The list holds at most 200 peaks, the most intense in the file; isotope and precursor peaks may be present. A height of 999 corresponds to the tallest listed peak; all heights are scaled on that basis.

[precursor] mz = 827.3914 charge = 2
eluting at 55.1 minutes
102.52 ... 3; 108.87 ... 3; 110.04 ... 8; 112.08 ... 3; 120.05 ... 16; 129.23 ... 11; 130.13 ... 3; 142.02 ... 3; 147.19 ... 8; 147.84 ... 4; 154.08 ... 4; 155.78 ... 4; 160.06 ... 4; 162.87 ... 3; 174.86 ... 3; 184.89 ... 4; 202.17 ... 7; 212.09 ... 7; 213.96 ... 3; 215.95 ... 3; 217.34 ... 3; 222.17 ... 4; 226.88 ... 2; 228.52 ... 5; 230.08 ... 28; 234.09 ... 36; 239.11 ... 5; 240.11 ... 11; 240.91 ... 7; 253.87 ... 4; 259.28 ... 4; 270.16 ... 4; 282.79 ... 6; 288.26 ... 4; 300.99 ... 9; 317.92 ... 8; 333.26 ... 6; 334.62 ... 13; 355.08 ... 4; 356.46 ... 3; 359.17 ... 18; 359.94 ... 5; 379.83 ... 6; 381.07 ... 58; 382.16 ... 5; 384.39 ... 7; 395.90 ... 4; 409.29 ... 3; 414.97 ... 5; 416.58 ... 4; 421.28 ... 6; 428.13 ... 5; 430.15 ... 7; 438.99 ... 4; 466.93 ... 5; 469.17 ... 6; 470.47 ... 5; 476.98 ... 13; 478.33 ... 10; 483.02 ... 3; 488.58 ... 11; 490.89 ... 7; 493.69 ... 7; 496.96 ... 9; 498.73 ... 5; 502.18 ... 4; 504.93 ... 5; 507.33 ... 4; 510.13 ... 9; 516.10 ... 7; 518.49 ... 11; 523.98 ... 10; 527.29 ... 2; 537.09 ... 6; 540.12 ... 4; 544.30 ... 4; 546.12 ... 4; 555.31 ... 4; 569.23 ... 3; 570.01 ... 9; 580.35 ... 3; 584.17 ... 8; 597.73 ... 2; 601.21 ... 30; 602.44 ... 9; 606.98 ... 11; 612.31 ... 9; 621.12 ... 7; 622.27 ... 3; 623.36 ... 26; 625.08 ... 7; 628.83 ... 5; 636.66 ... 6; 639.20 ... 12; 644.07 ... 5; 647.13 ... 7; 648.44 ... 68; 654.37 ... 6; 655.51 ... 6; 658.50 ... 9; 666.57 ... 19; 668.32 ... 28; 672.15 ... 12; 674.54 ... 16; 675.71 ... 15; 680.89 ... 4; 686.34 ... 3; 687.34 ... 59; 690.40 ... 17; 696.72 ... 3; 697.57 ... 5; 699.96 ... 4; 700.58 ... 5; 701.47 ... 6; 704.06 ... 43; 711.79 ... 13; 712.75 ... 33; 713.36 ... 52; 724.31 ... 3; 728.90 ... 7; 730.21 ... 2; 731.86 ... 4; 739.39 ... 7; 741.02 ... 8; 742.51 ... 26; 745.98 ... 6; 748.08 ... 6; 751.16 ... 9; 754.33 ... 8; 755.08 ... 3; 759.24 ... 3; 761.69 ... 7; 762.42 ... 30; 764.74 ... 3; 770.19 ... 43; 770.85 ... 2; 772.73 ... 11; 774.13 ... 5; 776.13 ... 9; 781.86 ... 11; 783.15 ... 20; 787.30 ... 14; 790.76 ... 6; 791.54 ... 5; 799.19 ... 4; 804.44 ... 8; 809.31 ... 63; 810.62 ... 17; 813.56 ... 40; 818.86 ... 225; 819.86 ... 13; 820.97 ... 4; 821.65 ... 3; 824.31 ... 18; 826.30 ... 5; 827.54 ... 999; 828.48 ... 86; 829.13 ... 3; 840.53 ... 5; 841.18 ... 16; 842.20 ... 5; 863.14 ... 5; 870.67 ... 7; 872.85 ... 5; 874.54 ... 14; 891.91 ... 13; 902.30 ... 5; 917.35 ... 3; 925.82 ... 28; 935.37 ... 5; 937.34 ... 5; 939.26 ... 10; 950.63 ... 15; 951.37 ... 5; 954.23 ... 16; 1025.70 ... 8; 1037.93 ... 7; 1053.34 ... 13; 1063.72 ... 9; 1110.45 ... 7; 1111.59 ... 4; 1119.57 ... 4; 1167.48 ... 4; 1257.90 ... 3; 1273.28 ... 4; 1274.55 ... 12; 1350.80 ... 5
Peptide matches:
  NDEKGC[Carbamidomethyl]HLVGYFSK (0.99)
Formula: C72H108N20O23S
Precursor error: +4.0 ppm
Intensity explained: 17%
Bond coverage: 9 of 13
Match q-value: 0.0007
Protein: Histone acetyltransferase KAT6B (Kat6b, Q8BRB7)
Residues: 650-663
Taxon: Mus musculus
Observed mass: 1652.768 Da
Peak labels:
m/z 648.44: y11²⁺
m/z 687.34: b6-NH3
m/z 381.07: y3
m/z 770.19: y13²⁺
m/z 813.56: y7
m/z 234.09: y2
m/z 712.75: y12²⁺
m/z 601.21: y5
m/z 230.08: b2
m/z 359.17: b3
m/z 824.31: b7-NH3
m/z 120.05: imm(F)
m/z 954.23: b8
m/z 841.18: b7
m/z 1053.34: b9
m/z 147.19: y1
m/z 110.04: imm(H)
m/z 516.10: a5
m/z 212.09: b2-H2O
m/z 469.17: b4-H2O
m/z 382.16: y3 isotope
m/z 937.34: b8-NH3
m/z 842.20: b7 isotope

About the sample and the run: The sample was taken from Mus musculus. Conditions of this sample: strain: E14 embryonic stem cells; material: nuclear extract; genotype: endogenous N-terminal FLAG-HA-tagged Kat6b; treatment: FLAG affinity purification, bait KAT6B; extract: anti-FLAG pull-down eluate, in-gel trypsin digest. Cleavage enzyme: trypsin. Measured on Orbitrap Fusion Lumos (HCD). Fragments were measured at unit resolution, so match them within 0.5 m/z.